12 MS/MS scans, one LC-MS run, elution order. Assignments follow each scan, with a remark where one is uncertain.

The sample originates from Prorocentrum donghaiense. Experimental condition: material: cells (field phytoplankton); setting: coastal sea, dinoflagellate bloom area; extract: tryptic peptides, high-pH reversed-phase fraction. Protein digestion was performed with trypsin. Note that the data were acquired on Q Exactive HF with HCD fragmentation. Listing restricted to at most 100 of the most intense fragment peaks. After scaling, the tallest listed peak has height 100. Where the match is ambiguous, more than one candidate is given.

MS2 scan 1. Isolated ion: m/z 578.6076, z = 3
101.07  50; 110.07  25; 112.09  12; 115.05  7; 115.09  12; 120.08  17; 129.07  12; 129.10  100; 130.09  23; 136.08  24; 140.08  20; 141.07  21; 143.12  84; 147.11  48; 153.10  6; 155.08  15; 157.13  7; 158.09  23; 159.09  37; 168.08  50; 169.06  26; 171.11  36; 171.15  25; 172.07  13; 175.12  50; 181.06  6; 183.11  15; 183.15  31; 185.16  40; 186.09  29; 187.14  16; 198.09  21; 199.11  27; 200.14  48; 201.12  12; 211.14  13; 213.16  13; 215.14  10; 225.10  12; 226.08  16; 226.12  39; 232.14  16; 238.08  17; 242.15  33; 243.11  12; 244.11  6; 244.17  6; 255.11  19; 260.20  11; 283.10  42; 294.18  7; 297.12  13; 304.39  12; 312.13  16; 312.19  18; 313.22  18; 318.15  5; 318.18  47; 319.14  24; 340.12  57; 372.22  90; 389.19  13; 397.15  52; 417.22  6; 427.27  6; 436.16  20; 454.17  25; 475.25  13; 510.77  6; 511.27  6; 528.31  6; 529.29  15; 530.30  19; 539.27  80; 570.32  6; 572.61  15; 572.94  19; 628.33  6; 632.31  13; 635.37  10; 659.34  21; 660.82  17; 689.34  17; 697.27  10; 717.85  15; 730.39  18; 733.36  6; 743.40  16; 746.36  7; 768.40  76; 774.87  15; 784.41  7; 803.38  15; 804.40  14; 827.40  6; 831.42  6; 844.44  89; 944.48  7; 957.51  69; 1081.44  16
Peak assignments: none made
Peptide matches: no confident match

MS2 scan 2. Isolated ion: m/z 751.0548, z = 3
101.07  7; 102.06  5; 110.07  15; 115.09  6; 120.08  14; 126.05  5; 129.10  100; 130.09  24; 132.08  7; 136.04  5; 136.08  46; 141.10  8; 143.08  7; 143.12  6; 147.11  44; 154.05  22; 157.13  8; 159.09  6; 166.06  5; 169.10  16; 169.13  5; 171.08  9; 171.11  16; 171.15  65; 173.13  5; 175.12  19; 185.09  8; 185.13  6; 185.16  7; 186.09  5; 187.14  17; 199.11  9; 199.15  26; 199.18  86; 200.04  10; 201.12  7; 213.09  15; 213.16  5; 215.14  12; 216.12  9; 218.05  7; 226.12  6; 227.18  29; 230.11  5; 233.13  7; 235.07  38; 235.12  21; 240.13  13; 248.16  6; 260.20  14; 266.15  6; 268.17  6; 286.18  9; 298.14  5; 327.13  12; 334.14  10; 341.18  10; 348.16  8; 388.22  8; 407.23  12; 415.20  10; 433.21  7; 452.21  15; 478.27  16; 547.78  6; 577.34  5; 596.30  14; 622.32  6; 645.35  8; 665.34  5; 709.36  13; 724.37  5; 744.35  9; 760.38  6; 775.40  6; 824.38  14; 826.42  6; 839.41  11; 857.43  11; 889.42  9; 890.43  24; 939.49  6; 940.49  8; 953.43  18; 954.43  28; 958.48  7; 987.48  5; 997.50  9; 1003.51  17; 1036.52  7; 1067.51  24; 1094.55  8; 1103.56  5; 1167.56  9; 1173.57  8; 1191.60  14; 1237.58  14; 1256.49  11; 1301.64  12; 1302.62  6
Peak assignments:
mz,ion
147.11,y1 +K
248.16,y2 +T
452.21,y4 +GM[+15.9949]
622.32,y6 +GI
709.36,y7 +S
824.38,y8 +D
953.43,y9 +E
1167.56,y11 +TI
227.18,b2 +II
129.10,y1-H2O
130.09,y1-NH3
388.22,y4-CH4SO
645.35,y7-CH4SO
760.38,y8-CH4SO
889.42,y9-CH4SO
1103.56,y11-CH4SO
199.18,a2
341.18,PDK internal
102.06,immonium E
890.43,y9-CH4SO 13C
954.43,y9 13C
Peptide matches:
1) IIPDKTNSTITIEDSGIGM[+15.9949]TK via the M+1 peak, 80%
2) IIPDKTN[+0.9840]STITIEDSGIGM[+15.9949]TK, 10%
The 1 Da shift has two readings: isotope or deamidation.
Protein: Heat shock protein 90 (Q6TP37)

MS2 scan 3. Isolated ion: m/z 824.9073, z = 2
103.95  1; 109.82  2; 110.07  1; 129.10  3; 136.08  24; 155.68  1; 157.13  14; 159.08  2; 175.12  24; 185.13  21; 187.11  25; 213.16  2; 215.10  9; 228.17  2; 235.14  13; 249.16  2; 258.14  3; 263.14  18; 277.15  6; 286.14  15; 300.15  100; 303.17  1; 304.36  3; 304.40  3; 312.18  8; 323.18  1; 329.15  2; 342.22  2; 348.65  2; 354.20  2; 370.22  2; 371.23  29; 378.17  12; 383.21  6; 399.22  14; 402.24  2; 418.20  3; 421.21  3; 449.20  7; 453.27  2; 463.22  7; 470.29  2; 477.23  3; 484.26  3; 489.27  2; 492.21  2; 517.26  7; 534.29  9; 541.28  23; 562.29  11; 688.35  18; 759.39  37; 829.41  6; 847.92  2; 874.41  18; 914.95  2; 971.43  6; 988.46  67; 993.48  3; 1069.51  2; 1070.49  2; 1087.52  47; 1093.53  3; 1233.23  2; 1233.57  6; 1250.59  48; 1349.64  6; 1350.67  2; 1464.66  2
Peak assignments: none made
Peptide matches: unassigned

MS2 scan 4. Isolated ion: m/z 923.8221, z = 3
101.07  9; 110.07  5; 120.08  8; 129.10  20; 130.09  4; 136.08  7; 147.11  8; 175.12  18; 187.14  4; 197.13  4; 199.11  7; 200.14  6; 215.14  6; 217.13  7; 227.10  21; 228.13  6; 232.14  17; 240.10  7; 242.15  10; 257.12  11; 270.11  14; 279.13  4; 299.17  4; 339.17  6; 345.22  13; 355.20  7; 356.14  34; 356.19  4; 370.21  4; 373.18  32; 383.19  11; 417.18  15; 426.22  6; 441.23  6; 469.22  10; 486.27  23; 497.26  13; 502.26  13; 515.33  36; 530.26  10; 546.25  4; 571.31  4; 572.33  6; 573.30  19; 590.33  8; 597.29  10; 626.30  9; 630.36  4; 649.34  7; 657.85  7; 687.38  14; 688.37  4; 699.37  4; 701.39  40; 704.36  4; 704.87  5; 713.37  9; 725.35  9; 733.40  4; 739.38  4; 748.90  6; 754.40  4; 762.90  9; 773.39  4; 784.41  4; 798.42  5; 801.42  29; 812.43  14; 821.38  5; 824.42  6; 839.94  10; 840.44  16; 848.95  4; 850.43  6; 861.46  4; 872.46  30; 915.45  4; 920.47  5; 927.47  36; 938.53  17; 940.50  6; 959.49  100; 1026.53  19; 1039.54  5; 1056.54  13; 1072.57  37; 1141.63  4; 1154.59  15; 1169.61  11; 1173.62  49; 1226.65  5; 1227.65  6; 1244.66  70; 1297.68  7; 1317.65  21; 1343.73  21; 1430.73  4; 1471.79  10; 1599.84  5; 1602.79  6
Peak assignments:
mz,ion
175.12,y1 +R
232.14,y2 +G
345.22,y3 +I
515.33,y5 +AV
630.36,y6 +D
687.38,y7 +G
801.42,y8 +N
872.46,y9 +A
959.49,y10 +S
1072.57,y11 +I
1173.62,y12 +T
1244.66,y13 +A
1343.73,y14 +V
1471.79,y15 +Q
1599.84,y16 +Q
373.18,b3 +RTD
486.27,b4 +I
573.30,b5 +S
701.39,b6 +K
1056.54,b9 +PEE
1169.61,b10 +I
1297.68,b11 +Q
649.34,b11 2+
713.37,b12 2+ +Q
762.90,b13 2+ +V
798.42,b14 2+ +A
848.95,b15 2+ +T
1226.65,y13-H2O
704.36,b12-H2O 2+
754.40,b13-NH3 2+
839.94,b15-H2O 2+
840.44,b15-NH3 2+
940.50,b17-NH3 2+
187.14,TI-CO internal
197.13,TI-H2O internal
199.11,PE-CO internal
200.14,QV-CO internal
215.14,TI internal
227.10,PE internal
228.13,QV internal
242.15,IQ internal
257.12,QQ internal
299.17,QVA internal
355.20,KPE internal
356.14,PEE internal
356.19,QQV internal
370.21,IQQ internal
597.29,PEEIQ internal
725.35,PEEIQQ internal
101.07,immonium Q
704.87,b12-H2O 2+ 13C
1227.65,y13-H2O 13C
Peptide matches:
1) RTDISKPEEIQQVATISANGDAVIGR via the M+1 peak, 99%
Monoisotopic mass: 2767.4464 Da | Intensity explained: 67% | Protein: 60 kDa chaperonin (PCOR1329_LOCUS44708, A0ABN9U663) | Stretches of unproven order: R1-D3, P7-E9, A22-V23

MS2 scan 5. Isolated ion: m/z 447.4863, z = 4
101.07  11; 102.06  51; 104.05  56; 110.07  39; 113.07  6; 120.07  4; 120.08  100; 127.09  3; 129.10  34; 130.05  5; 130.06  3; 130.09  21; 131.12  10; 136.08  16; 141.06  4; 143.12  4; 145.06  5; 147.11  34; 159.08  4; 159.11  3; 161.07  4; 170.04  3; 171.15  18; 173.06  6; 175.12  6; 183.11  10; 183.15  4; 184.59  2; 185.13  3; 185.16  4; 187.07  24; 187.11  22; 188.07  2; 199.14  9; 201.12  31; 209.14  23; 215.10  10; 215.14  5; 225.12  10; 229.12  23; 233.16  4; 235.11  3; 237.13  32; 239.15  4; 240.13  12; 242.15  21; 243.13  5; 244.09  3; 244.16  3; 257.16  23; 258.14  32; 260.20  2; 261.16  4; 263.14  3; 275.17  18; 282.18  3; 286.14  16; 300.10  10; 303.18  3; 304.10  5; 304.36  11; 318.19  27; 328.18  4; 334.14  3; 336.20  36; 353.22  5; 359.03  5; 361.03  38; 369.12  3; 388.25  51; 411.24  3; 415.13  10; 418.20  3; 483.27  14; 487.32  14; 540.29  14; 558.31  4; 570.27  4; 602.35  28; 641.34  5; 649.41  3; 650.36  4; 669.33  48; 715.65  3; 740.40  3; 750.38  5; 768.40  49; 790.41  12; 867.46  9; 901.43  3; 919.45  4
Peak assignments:
mz,ion
147.11,y1 +K
275.17,y2 +Q
388.25,y3 +L
487.32,y4 +V
244.16,y4 2+
602.35,y5 +D
790.41,y7 +GM
919.45,y8 +E
237.13,b2 +HV
336.20,b3 +V
483.27,b4 +F
540.29,b5 +G
669.33,b6 +E
768.40,b7 +V
867.46,b8 +V
129.10,y1-H2O
130.09,y1-NH3
257.16,y2-H2O
258.14,y2-NH3
901.43,y8-H2O
318.19,b3-H2O
750.38,b7-H2O
209.14,a2
641.34,a6
159.08,GE-CO internal
171.15,VV-CO internal
187.07,GE internal
187.11,DV-CO internal
199.14,VV internal
201.12,EV-CO internal
215.10,DV internal
229.12,EV internal
242.15,LQ internal
286.14,GEV internal
304.10,GMD internal
328.18,EVV internal
334.14,FGE internal
101.07,immonium Q
102.06,immonium E
104.05,immonium M
110.07,immonium H
120.08,immonium F
188.07,GE internal 13C
Peptide matches:
1) HVVFGEVVEGMDVLQK via the M+1 peak, 99%
Monoisotopic mass: 1784.9131 Da | Intensity explained: 78% | Stretches of unproven order: H1-V2, G10-M11

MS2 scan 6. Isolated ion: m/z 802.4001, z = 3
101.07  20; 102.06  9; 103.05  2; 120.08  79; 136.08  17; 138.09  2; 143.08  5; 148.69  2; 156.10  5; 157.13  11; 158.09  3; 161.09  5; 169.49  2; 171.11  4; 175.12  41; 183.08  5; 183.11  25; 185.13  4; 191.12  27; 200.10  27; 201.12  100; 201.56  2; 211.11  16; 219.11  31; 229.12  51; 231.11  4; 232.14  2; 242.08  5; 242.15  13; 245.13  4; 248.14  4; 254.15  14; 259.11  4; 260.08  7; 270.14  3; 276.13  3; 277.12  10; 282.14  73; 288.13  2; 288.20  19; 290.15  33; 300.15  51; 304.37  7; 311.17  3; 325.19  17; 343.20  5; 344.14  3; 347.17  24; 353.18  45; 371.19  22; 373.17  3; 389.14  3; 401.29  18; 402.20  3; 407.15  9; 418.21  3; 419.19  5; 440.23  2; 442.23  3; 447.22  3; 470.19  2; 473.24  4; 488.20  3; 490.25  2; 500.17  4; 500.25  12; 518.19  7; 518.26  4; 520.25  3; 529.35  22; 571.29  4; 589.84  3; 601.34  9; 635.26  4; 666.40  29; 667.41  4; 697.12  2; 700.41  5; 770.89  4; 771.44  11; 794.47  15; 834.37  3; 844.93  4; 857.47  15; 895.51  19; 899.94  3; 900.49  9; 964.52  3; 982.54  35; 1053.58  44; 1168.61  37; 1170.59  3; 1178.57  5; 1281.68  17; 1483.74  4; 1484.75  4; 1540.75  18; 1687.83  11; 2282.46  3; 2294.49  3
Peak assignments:
mz,ion
175.12,y1 +R
288.20,y2 +L
401.29,y3 +L
529.35,y4 +Q
666.40,y5 +H
794.47,y6 +Q
895.51,y7 +T
982.54,y8 +S
1053.58,y9 +A
1168.61,y10 +D
1281.68,y11 +L
1483.74,y13 +SD
770.89,y14 2+ +G
1687.83,y15 +F
229.12,b2 +EV
300.15,b3 +A
371.19,b4 +A
518.26,b5 +F
158.09,y1-NH3
964.52,y8-H2O
899.94,y16-NH3 2+
211.11,b2-H2O
282.14,b3-H2O
353.18,b4-H2O
500.25,b5-H2O
571.29,b6-H2O
102.06,a1
201.12,a2
343.20,a4
143.08,AA internal
171.11,VA internal
191.12,AF-CO internal
200.10,AQ internal
219.11,AF internal
242.15,QL internal
248.14,QF-CO internal
276.13,QF internal
290.15,AAF internal
347.17,FAQ internal
373.17,GSDL internal
407.15,FGSD internal
418.21,AFAQ internal
101.07,immonium Q
120.08,immonium F
1484.75,y13 13C
Peptide matches:
1) EVAAFAQFGSDLDASTQHQLLR via the M+1 peak, 98%
Monoisotopic mass: 2403.1819 Da | Intensity explained: 76% | Stretches of unproven order: E1-V2, A6-Q7, S10-D11

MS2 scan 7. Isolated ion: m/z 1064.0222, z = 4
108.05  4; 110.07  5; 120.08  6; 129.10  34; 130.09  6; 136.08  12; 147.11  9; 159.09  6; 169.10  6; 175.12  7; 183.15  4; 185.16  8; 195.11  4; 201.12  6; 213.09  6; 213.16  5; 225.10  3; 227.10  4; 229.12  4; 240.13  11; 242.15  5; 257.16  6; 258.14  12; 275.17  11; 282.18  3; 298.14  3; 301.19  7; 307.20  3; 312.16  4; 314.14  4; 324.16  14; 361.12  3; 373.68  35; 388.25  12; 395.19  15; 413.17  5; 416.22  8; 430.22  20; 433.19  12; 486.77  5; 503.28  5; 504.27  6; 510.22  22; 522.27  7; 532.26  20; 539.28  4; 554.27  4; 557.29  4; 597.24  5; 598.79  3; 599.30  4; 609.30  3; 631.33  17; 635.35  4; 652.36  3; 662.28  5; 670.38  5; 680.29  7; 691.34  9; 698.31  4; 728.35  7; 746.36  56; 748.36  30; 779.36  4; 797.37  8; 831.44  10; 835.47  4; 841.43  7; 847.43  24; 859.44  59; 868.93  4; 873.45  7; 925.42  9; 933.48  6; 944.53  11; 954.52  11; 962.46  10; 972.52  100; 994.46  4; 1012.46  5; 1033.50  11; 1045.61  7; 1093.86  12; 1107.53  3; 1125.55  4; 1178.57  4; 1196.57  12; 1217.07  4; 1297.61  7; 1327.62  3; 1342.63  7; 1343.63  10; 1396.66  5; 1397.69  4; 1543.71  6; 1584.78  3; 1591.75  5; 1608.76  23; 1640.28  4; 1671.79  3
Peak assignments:
mz,ion
147.11,y1 +K
275.17,y2 +Q
388.25,y3 +I
503.28,y4 +D
691.34,y6 +GM
748.36,y7 +G
847.43,y8 +V
962.46,y9 +D
1033.50,y10 +A
1196.57,y11 +Y
1297.61,y12 +T
1396.66,y13 +V
1608.76,y15 +PD
868.93,y16 2+ +K
1591.75,y30 2+
1640.28,y31 2+ +P
1093.86,y31 3+
225.10,b2 +HS
433.19,b4 +HA
532.26,b5 +V
631.33,b6 +V
746.36,b7 +D
373.68,b7 2+
859.44,b8 +I
430.22,b8 2+
972.52,b9 +L
486.77,b9 2+
129.10,y1-H2O
130.09,y1-NH3
257.16,y2-H2O
258.14,y2-NH3
1125.55,y21-H2O 2+
728.35,b7-H2O
841.43,b8-H2O
954.52,b9-H2O
504.27,a5
831.44,a8
944.53,a9
195.11,PP internal
201.12,TV internal
213.09,PD internal
227.10,PE internal
229.12,DI internal
242.15,IQ internal
298.14,PEA internal
312.16,PDV internal
324.16,PPE internal
361.12,GGMD internal
395.19,PPEA internal
413.17,PEAD internal
510.22,PPEAD internal
110.07,immonium H
136.08,immonium Y
Peptide matches:
1) HSHAVVDILPPEADSTVQSLAMSEKPDVTYADVGGMDIQK via the M+2 peak, 98%
Monoisotopic mass: 4250.0511 Da | Intensity explained: 75% | Protein: AAA+ ATPase domain-containing protein (PCOR1329_LOCUS32824, A0ABN9SV23) | Stretches of unproven order: H1-S2, H3-A4, P11-E24, P26-D27, G35-M36

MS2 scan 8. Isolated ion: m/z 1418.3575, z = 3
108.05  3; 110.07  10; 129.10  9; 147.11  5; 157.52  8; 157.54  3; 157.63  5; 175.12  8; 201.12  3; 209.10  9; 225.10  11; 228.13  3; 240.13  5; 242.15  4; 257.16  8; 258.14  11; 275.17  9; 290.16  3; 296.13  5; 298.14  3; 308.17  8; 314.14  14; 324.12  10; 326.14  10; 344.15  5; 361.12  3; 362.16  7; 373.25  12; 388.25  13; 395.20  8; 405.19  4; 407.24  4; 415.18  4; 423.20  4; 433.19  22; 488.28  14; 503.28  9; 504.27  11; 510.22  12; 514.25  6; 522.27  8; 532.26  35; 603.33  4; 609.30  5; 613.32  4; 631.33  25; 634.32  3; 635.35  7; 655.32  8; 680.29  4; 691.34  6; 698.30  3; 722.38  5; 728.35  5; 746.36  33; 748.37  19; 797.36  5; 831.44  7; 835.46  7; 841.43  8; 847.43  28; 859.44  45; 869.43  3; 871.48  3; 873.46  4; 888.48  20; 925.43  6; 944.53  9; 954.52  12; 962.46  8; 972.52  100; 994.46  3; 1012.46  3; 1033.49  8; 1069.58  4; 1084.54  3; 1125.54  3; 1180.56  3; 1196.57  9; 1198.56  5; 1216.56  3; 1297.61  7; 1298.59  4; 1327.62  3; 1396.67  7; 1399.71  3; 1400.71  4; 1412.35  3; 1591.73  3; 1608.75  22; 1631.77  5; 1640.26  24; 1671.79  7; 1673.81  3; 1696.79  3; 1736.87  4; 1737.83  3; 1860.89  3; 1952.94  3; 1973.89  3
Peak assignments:
mz,ion
147.11,y1 +K
275.17,y2 +Q
388.25,y3 +I
503.28,y4 +D
634.32,y5 +M
691.34,y6 +G
748.37,y7 +G
847.43,y8 +V
962.46,y9 +D
1033.49,y10 +A
1196.57,y11 +Y
1297.61,y12 +T
1396.67,y13 +V
1608.75,y15 +PD
1591.73,y30 2+
1640.26,y31 2+ +P
225.10,b2 +HS
362.16,b3 +H
433.19,b4 +A
532.26,b5 +V
631.33,b6 +V
746.36,b7 +D
859.44,b8 +I
972.52,b9 +L
1069.58,b10 +P
1084.54,b21 2+
129.10,y1-H2O
257.16,y2-H2O
258.14,y2-NH3
1125.54,y21-H2O 2+
1631.77,y31-NH3 2+
344.15,b3-H2O
415.18,b4-H2O
514.25,b5-H2O
613.32,b6-H2O
728.35,b7-H2O
841.43,b8-H2O
954.52,b9-H2O
504.27,a5
603.33,a6
831.44,a8
944.53,a9
201.12,TV internal
209.10,HA internal
228.13,VQ internal
242.15,IQ internal
296.13,SHA internal
298.14,PEA internal
308.17,HAV internal
361.12,GGMD internal
407.24,HAVV internal
510.22,PPEAD internal
110.07,immonium H
Peptide matches:
1) HSHAVVDILPPEADSTVQSLAMSEKPDVTYADVGGMDIQK via the M+2 peak, 99%
Monoisotopic mass: 4250.0511 Da | Intensity explained: 71% | Protein: AAA+ ATPase domain-containing protein (PCOR1329_LOCUS32824, A0ABN9SV23) | Stretches of unproven order: H1-S2, P11-A21, M22-K25, P26-D27

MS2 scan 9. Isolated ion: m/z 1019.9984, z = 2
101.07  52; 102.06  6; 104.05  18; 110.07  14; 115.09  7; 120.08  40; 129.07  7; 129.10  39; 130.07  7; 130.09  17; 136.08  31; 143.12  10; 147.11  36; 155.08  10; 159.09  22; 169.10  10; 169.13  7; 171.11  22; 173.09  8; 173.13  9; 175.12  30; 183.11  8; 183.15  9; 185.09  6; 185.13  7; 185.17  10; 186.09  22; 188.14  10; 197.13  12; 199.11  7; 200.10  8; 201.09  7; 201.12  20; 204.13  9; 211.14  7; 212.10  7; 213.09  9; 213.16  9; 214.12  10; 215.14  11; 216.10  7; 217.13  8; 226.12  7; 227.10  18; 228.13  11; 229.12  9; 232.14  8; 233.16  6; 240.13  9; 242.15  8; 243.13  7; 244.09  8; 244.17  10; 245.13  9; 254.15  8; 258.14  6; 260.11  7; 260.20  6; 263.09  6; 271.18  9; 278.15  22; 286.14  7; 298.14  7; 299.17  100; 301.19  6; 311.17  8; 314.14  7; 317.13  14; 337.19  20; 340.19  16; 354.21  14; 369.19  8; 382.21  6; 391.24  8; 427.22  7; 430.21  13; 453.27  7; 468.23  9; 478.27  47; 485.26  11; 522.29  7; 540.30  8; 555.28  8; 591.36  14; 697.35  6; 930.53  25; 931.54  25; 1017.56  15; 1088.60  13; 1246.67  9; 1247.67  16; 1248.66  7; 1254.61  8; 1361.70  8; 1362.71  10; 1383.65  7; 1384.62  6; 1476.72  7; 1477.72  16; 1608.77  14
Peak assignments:
mz,ion
175.12,y1 +R
232.14,y2 +G
369.19,y3 +H
555.28,y4 +W
697.35,y6 +AA
1254.61,y11
1383.65,y12 +E
200.10,b3 +AAG
314.14,b4 +N
427.22,b5 +L
115.09,a2
102.06,immonium E
110.07,immonium H
159.09,immonium W
Peptide matches:
1) AAGNLDLETDDLLAAWHGR via the M+1 peak, 65%
2) AAGN[+0.9840]LDLETDDLLAAWHGR, 5%
The 1 Da shift has two readings: isotope or deamidation.

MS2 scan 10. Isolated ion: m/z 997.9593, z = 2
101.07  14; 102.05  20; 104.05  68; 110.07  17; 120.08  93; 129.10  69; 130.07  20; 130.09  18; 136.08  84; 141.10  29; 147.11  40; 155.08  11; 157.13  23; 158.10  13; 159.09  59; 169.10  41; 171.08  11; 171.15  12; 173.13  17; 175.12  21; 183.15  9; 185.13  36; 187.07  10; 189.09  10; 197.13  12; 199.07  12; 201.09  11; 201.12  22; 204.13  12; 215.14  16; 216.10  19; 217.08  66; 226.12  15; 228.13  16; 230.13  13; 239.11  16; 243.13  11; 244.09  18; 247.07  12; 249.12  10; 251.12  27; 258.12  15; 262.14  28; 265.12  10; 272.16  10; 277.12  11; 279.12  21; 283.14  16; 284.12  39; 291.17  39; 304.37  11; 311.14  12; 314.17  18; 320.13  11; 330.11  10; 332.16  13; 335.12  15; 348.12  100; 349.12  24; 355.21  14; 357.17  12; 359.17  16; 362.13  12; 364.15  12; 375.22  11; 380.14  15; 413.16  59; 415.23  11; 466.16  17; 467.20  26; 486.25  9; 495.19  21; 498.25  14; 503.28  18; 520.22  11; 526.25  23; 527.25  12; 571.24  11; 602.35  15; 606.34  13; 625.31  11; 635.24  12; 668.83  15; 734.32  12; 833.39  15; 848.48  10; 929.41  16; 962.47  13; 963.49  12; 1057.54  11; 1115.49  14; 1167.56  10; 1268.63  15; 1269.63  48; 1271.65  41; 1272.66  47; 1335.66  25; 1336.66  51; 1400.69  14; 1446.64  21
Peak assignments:
mz,ion
147.11,y1 +K
262.14,y2 +D
375.22,y3 +I
503.28,y4 +Q
602.35,y5 +V
963.49,y8 +M[+15.9949]DV
1167.56,y10 +GF
1335.66,y12 +PA
217.08,b2 +TD
348.12,b3 +M
495.19,b4 +F
129.10,y1-H2O
130.09,y1-NH3
486.25,y4-NH3
1271.65,y12-CH4SO
199.07,b2-H2O
330.11,b3-H2O
189.09,a2
320.13,a3
467.20,a4
226.12,PAG internal
314.17,DVV internal
332.16,YPA internal
357.17,QID internal
362.13,M[+15.9949]DV internal
635.24,PAGFM[+15.9949]D internal
101.07,immonium Q
104.05,immonium M
120.08,immonium F
136.08,immonium Y
1272.66,y12-CH4SO 13C
1336.66,y12 13C
Peptide matches:
1) TDMFYPAGFM[+15.9949]DVVQIDK via the M+2 peak, 99%
Monoisotopic mass: 1991.9009 Da | Intensity explained: 45% | Protein: 40S ribosomal protein S4 (PCOR1329_LOCUS21485, A0ABN9RRE6) | Stretches of unproven order: T1-D2, P6-A7, G8-F9, M10-V12

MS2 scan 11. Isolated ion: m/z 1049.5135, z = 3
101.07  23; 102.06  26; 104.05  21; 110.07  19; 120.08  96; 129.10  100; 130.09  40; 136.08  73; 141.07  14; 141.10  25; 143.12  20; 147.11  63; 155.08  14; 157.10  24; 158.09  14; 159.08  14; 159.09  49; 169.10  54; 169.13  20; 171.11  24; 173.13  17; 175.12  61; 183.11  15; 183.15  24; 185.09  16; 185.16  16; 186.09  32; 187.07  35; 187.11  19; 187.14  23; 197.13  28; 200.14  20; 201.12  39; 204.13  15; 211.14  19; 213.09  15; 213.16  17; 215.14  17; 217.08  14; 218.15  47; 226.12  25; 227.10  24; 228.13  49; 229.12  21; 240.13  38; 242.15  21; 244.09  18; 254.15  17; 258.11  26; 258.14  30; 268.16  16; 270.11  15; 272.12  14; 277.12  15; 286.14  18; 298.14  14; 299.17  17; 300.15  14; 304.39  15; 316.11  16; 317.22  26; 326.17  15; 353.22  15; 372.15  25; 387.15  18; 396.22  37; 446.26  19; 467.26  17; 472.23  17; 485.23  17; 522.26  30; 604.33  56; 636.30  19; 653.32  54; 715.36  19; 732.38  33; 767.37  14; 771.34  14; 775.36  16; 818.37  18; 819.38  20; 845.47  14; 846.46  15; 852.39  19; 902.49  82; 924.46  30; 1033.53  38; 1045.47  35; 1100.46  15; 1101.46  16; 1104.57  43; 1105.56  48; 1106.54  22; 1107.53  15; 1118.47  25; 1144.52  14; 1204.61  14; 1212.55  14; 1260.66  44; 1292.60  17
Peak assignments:
mz,ion
147.11,y1 +K
218.15,y2 +A
317.22,y3 +V
446.26,y4 +E
604.33,y6 +GT
732.38,y7 +Q
845.47,y8 +I
902.49,y9 +G
1033.53,y10 +M
1104.57,y11 +A
1260.66,y13 +GV
187.11,b2 +VS
258.14,b3 +A
818.37,b9
1118.47,b12 +NDA
129.10,y1-H2O
130.09,y1-NH3
200.14,y2-H2O
201.12,y2-NH3
715.36,y7-NH3
1204.61,y25-H2O 2+
169.10,b2-H2O
240.13,b3-H2O
1100.46,b12-H2O
228.13,GVA internal
258.11,N[+0.9840]AA internal
272.12,DGV internal
286.14,DIG internal
299.17,GIQ internal
300.15,ALN[+0.9840] internal
353.22,APAL internal
101.07,immonium Q
102.06,immonium E
104.05,immonium M
1101.46,b12-H2O 13C
Peptide matches:
1) VSAMTGDGVNDAPALN[+0.9840]AADIGVAMGIQGTEVAK via the M+2 peak, 75%
2) VSAMTGDGVNDAPALNAADIGVAMGIQGTEVAK via the M+3 peak, 15%
The 1 Da shift has two readings: isotope or deamidation.
Protein: P-type Ca(2+) transporter (PCOR1329_LOCUS32788, A0ABN9SUV8)

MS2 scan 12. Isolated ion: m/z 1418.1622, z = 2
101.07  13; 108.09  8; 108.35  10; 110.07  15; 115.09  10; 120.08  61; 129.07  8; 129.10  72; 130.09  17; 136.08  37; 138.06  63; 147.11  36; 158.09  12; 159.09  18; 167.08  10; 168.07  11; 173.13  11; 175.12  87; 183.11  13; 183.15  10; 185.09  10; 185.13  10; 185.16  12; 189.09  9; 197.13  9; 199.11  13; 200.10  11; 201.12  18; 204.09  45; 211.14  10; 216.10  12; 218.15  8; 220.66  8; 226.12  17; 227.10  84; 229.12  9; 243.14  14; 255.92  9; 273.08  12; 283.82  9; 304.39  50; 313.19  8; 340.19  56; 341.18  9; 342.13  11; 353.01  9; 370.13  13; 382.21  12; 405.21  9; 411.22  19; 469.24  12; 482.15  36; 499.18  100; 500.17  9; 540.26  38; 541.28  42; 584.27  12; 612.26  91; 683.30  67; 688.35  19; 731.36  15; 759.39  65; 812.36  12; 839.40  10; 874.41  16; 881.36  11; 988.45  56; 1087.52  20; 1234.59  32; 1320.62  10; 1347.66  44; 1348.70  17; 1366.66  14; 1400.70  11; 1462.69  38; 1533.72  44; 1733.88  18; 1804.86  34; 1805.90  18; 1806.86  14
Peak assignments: none made
Peptide matches: unidentified